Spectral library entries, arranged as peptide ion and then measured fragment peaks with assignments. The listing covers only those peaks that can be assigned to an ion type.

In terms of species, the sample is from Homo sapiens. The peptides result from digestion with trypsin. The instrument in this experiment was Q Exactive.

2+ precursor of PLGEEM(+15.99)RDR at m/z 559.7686
102.055	19 <imm. E>,
112.088	29 <imm. R-NH3>,
175.119	382 <y1>,
183.149	210 <a2>,
211.144	76 <b2>,
268.165	10 <b3>,
290.147	19 <y2>,
397.209	21 <b4>,
526.250	10 <b5>,
527.768	1000 <p-CH4SO 2+>,
529.284	11 <y4-CH4SO>,
550.761	68 <p-H2O 2+>,
844.390	23 <y7-CH4SO>,
880.415	108 <b8-CH4SO>,
891.366	42 <y7-NH3>,
944.416	54 <b8>
Confidence: 99%

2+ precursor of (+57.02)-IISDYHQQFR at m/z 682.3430
110.072	44 <imm. H>,
136.076	43 <imm. Y>,
143.118	1000 <a1>,
175.120	68 <y1>,
201.123	11 <internal IS>,
256.201	445 <a2>,
284.196	58 <b2>,
301.129	14 <internal YH>,
322.188	12 <y2>,
371.229	14 <b3>,
450.245	18 <y3>,
468.243	13 <b4-H2O>,
486.254	17 <b4>,
540.742	14 <y8 2+>,
578.305	67 <y4>,
597.289	12 <y9 2+>,
715.370	63 <y5>,
878.428	103 <y6>,
993.444	62 <y7>,
1063.452	12 <y8-NH3>,
1080.485	383 <y8>,
1193.569	87 <y9>
Confidence: 85%